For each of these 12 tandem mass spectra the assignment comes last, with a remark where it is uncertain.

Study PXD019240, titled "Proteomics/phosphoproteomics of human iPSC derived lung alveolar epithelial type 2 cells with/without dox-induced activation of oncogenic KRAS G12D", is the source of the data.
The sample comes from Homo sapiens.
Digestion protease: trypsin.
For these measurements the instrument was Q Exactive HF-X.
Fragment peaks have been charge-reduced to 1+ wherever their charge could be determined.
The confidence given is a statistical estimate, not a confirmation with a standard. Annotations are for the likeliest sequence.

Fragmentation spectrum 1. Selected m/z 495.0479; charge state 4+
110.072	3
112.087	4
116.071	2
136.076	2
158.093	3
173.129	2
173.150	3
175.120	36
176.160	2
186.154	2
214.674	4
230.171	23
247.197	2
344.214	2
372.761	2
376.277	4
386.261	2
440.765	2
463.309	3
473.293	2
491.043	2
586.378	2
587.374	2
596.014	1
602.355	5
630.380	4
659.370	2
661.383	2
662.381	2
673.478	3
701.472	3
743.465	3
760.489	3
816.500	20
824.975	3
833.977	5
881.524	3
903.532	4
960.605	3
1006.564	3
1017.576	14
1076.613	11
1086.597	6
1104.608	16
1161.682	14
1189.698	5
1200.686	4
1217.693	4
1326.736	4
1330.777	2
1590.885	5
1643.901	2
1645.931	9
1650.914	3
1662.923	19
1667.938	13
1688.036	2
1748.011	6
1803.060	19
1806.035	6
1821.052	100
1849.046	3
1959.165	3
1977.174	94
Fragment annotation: y1 at 175.120; y4 at 760.489; y6 at 960.605; y8 at 1161.682; b1 at 344.214; b2 at 701.472; b3 at 816.500; b4 at 903.532; b5 at 1017.576; b6 at 1104.608; b7 at 1217.693; b8 at 1330.777; b9 at 1688.036; b10 at 1803.060; y1-17 at 158.093; y3-17 at 630.380; y4-17 at 743.465; b6-18 at 1086.597; a2 at 673.478; a6 at 1076.613; a7 at 1189.698; precursor at 1977.174; internal-IK[TMT6plex]D at 586.378; imm R-17 at 112.087; intact tag at 230.171
Proposed peptide: [TMT6plex]-NK[TMT6plex]DSNSIIK[TMT6plex]DR
Chance of being right: 99%
Modified residues: a TMT 6/10/11-plex tag on the N-terminus, a TMT 6/10/11-plex tag on K2 and a TMT 6/10/11-plex tag on K9 | Precursor error: +0.1 ppm

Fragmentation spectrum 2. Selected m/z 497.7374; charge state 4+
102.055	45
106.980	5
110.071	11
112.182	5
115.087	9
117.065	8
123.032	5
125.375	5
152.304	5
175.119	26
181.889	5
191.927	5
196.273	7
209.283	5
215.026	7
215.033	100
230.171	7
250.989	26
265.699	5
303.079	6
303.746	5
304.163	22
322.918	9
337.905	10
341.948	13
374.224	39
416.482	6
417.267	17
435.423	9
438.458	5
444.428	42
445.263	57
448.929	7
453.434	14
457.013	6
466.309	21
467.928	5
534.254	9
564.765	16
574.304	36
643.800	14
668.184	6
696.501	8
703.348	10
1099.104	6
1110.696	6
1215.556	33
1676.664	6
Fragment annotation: y1 at 175.119; y2 at 304.163; y4 at 534.254; b2 at 374.224; b3 at 445.263; b4 at 574.304; b5 at 703.348; a3 at 417.267; imm E at 102.055; imm H at 110.071; intact tag at 230.171
Proposed peptide: [TMT6plex]-SGAEEASGHRQDTEER
Chance of being right: 90%
Modified residues: a TMT 6/10/11-plex tag on the N-terminus | Precursor error: +0.5 ppm

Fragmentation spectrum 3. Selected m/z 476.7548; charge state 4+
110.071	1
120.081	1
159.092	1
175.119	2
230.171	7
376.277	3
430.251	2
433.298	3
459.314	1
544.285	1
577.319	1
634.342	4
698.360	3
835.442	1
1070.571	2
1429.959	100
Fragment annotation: y1 at 175.119; b7 at 1070.571; imm W at 159.092; intact tag at 230.171
Proposed peptide: [TMT6plex]-TIREPEDWGPYRR
Chance of being right: 60%
Other candidates: none of these (40%)

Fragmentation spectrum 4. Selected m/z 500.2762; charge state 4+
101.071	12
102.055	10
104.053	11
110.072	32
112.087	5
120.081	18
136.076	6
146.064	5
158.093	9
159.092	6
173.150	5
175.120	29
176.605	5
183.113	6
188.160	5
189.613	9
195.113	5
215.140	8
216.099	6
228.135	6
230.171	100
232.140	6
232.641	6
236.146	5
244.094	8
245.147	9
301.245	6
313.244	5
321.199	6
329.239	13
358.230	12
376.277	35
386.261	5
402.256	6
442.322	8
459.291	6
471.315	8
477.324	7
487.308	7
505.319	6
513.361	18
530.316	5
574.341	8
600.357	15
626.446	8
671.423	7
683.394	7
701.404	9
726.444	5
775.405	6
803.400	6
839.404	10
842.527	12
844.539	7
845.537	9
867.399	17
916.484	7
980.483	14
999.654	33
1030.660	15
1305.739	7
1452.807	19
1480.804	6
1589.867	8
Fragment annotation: y1 at 376.277; y2 at 477.324; b7 at 867.399; b8 at 980.483; y3-17 at 574.341; y4-18 at 701.404; b8-64 at 916.484; b14-17^2 at 803.400; a1 at 146.064; a7 at 839.404; imm Q at 101.071; imm M at 104.053; imm H at 110.072; imm R-17 at 112.087; intact tag at 230.171
Proposed peptide: [Acetyl]-MM[Oxidation]GHRPVLVLSQNTK[TMT6plex]
Chance of being right: 55%
Other candidates: [Acetyl]-M[Oxidation]MGHRPVLVLSQNTK[TMT6plex] (35%)
The doubt is over which residue is modified.

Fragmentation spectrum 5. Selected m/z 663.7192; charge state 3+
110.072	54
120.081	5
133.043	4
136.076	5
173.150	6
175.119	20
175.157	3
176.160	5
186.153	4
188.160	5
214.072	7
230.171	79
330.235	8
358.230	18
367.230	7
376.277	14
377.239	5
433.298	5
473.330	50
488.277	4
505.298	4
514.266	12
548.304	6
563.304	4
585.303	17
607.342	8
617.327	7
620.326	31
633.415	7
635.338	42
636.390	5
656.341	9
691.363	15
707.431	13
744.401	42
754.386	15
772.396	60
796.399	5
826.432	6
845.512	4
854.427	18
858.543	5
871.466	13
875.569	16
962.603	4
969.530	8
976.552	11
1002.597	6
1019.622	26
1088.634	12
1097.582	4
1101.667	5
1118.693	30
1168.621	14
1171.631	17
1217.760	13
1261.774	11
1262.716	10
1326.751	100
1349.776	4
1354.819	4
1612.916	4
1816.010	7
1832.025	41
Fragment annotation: y1 at 175.119; y5 at 875.569; y6 at 962.603; y7 at 1019.622; y8 at 1118.693; y9 at 1217.760; y10 at 1354.819; y13 at 1612.916; b1 at 377.239; b3 at 548.304; b4 at 635.338; b5 at 772.396; b6 at 871.466; y5-17 at 858.543; y7-17 at 1002.597; y8-17 at 1101.667; b4-18 at 617.327; b5-18 at 754.386; a4 at 607.342; a5 at 744.401; imm H at 110.072; imm F at 120.081; intact tag at 230.171
Proposed peptide: [TMT6plex]-FNGSHVVGSPFK[TMT6plex]VR
Chance of being right: 99%
Modified residues: a TMT 6/10/11-plex tag on the N-terminus and a TMT 6/10/11-plex tag on K12 | Precursor error: -0.2 ppm

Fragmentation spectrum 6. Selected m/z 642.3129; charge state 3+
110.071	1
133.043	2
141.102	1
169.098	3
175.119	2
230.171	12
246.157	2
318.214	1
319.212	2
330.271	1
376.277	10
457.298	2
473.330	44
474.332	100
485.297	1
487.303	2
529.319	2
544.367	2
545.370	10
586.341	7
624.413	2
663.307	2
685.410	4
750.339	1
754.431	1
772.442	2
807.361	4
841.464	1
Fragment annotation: y1 at 175.119; y2 at 246.157; y7 at 663.307; y8 at 750.339; y9 at 807.361; b2 at 457.298; b3 at 586.341; b4 at 685.410; b5 at 772.442; b5-18 at 754.431; b6-18 at 841.464; imm C(cam) at 133.043; intact tag at 230.171
Proposed peptide: [TMT6plex]-NLEVSSC[Carbamidomethyl]VGSGGSSEAR
Chance of being right: 90%
Modified residues: a TMT 6/10/11-plex tag on the N-terminus and carbamidomethylation on C7 | Precursor error: +0.5 ppm

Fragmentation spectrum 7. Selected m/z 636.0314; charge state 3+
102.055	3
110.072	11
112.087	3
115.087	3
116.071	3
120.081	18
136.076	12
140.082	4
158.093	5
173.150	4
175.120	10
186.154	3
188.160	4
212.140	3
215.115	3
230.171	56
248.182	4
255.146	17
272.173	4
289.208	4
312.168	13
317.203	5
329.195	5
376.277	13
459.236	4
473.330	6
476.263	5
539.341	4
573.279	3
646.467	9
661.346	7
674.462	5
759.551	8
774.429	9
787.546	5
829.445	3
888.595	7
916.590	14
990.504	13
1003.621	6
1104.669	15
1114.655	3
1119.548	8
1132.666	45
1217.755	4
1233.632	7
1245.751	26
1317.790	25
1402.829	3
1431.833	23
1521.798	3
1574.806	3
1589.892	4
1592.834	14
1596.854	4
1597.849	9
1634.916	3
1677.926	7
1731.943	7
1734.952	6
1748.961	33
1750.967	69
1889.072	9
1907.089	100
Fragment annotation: y1 at 175.120; y2 at 272.173; y3 at 329.195; y4 at 476.263; y6 at 661.346; y7 at 774.429; y9 at 990.504; y10 at 1119.548; y12 at 1589.892; b1 at 317.203; b2 at 674.462; b3 at 787.546; b4 at 916.590; b5 at 1003.621; b6 at 1132.666; b7 at 1245.751; b11 at 1634.916; y1-17 at 158.093; y2-17 at 255.146; y3-17 at 312.168; y4-17 at 459.236; y5-17 at 573.279; b6-18 at 1114.655; a1 at 289.208; a2 at 646.467; a3 at 759.551; a4 at 888.595; a6 at 1104.669; a7 at 1217.755; imm E at 102.055; imm R-17 at 112.087; imm F at 120.081; intact tag at 230.171
Proposed peptide: [TMT6plex]-SK[TMT6plex]LESELANFGPR
Chance of being right: 99%
Modified residues: a TMT 6/10/11-plex tag on the N-terminus and a TMT 6/10/11-plex tag on K2 | Precursor error: -0.1 ppm

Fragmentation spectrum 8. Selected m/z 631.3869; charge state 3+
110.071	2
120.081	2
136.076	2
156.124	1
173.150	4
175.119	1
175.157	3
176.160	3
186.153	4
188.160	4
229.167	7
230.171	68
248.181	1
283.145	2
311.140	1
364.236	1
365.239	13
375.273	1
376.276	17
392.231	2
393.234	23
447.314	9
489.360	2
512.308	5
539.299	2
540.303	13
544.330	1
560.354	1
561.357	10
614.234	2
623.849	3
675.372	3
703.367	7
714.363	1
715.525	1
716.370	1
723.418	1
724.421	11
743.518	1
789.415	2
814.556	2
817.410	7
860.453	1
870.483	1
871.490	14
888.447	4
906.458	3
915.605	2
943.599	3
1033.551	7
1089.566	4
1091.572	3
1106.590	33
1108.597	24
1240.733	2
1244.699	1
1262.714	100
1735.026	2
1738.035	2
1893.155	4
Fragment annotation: y1 at 376.276; y2 at 489.360; b3 at 743.518; b4 at 814.556; b5 at 943.599; b8 at 1240.733; a3 at 715.525; a5 at 915.605; imm Y at 136.076; intact tag at 230.171
Proposed peptide: [TMT6plex]-GK[TMT6plex]VAEPAEYLK[TMT6plex]
Chance of being right: 90%
Modified residues: a TMT 6/10/11-plex tag on the N-terminus, a TMT 6/10/11-plex tag on K2 and a TMT 6/10/11-plex tag on K11 | Precursor error: +0.1 ppm

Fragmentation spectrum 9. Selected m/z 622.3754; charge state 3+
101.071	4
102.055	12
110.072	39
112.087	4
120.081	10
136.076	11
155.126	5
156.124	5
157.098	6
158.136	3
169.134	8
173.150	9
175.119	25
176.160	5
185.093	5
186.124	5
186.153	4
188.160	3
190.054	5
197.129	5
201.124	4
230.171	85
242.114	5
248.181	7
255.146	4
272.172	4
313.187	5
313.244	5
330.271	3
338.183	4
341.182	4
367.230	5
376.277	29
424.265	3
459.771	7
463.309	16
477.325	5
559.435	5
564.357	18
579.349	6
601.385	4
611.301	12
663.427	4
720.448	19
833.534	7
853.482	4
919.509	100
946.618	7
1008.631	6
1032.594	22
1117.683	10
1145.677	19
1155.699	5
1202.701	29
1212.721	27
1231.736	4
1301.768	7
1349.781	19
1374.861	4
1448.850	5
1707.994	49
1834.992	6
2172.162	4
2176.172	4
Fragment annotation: y1 at 376.277; y2 at 463.309; y3 at 564.357; y4 at 663.427; y5 at 720.448; y6 at 833.534; y7 at 946.618; b4 at 919.509; b5 at 1032.594; b6 at 1145.677; b7 at 1202.701; b8 at 1301.768; a1 at 559.435; a6 at 1117.683; intact tag at 230.171
Proposed peptide: [TMT6plex]-K[TMT6plex]C[Carbamidomethyl]GDILGVTSK[TMT6plex]
Chance of being right: 99%
Modified residues: a TMT 6/10/11-plex tag on the N-terminus, a TMT 6/10/11-plex tag on K1, carbamidomethylation on C2 and a TMT 6/10/11-plex tag on K11 | Precursor error: -0.9 ppm

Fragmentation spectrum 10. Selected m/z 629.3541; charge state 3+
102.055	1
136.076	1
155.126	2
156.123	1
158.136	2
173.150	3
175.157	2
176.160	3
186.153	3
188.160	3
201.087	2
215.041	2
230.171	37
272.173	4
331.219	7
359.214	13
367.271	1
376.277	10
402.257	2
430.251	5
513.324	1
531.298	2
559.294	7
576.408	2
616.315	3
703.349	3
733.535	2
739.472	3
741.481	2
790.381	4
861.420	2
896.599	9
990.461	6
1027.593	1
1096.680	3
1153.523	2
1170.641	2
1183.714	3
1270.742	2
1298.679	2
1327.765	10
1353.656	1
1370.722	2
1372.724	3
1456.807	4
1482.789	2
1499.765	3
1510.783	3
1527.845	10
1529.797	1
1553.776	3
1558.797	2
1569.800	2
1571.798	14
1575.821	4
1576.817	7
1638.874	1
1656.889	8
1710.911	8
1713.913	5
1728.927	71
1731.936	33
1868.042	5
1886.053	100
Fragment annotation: y1 at 376.277; y2 at 733.535; y2^2 at 367.271; y3 at 896.599; y4^2 at 513.324; y5 at 1096.680; y6 at 1183.714; y7 at 1270.742; y8 at 1327.765; y9 at 1456.807; y10 at 1527.845; b1 at 359.214; b2 at 430.251; b3 at 559.294; b4 at 616.315; b5 at 703.349; b6 at 790.381; b7 at 861.420; b8 at 990.461; b9 at 1153.523; b10 at 1510.783; a1 at 331.219; a2 at 402.257; a3 at 531.298; a10 at 1482.789; precursor at 1886.053; imm E at 102.055; imm Y at 136.076; intact tag at 230.171
Proposed peptide: [TMT6plex]-EAEGSSAEYK[TMT6plex]K[TMT6plex]
Chance of being right: 99%
Modified residues: a TMT 6/10/11-plex tag on the N-terminus, a TMT 6/10/11-plex tag on K10 and a TMT 6/10/11-plex tag on K11 | Precursor error: +0.2 ppm

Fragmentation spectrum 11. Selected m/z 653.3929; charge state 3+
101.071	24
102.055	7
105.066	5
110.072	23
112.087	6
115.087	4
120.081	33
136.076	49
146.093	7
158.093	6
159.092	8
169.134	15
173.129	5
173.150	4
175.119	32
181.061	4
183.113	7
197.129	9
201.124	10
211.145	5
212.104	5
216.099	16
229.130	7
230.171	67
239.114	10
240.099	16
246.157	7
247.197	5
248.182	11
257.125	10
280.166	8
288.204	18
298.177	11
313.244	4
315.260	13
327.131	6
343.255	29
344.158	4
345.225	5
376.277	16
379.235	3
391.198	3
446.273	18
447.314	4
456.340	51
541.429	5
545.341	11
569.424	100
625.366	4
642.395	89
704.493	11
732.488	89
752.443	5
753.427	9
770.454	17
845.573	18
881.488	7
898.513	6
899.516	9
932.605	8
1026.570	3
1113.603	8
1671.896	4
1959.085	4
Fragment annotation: y1 at 175.119; y2 at 246.157; y3 at 345.225; y4 at 446.273; y5 at 545.341; y6 at 642.395; y7 at 770.454; y8 at 898.513; y9 at 1026.570; y10 at 1113.603; b1 at 343.255; b2 at 456.340; b3 at 569.424; b4 at 732.488; b5 at 845.573; b6 at 932.605; y1-17 at 158.093; y2-17 at 229.130; y6-17 at 625.366; y7-18 at 752.443; y7-17 at 753.427; y8-17 at 881.488; a1 at 315.260; a3 at 541.429; a4 at 704.493; internal-PV-28 at 169.134; internal-IS-28 at 173.129; internal-IS-18 at 183.113; internal-PV at 197.129; internal-IS at 201.124; internal-SQ at 216.099; internal-QQ at 257.125; internal-PVT-18 at 280.166; internal-PVT at 298.177; internal-SQQ at 344.158; imm Q at 101.071; imm R-17 at 112.087; imm Y at 136.076; intact tag at 230.171
Proposed peptide: [TMT6plex]-ILLYISQQQPVTVAR
Chance of being right: 99%
Modified residues: a TMT 6/10/11-plex tag on the N-terminus | Precursor error: +0.3 ppm

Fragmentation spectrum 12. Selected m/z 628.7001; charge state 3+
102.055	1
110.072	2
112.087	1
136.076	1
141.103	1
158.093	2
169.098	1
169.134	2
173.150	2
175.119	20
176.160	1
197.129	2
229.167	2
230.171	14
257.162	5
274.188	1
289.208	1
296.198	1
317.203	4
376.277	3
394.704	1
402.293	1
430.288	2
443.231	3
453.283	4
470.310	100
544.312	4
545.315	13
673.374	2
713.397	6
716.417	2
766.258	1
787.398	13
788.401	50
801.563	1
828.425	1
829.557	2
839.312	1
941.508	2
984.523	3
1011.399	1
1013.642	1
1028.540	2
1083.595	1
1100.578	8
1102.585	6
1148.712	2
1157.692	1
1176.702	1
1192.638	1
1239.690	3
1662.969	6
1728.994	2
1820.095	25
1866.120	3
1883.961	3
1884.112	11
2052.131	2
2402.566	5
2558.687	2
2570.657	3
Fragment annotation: y1 at 376.277; b3 at 829.557; b5 at 1013.642; b6 at 1176.702; a3 at 801.563; a6 at 1148.712; imm E at 102.055; imm Y at 136.076; intact tag at 230.171
Proposed peptide: [TMT6plex]-EK[TMT6plex]LPSYGM[Oxidation]QK[TMT6plex]
Chance of being right: 90%
Modified residues: a TMT 6/10/11-plex tag on the N-terminus, a TMT 6/10/11-plex tag on K2, oxidation on M8 and a TMT 6/10/11-plex tag on K10 | Precursor error: -0.5 ppm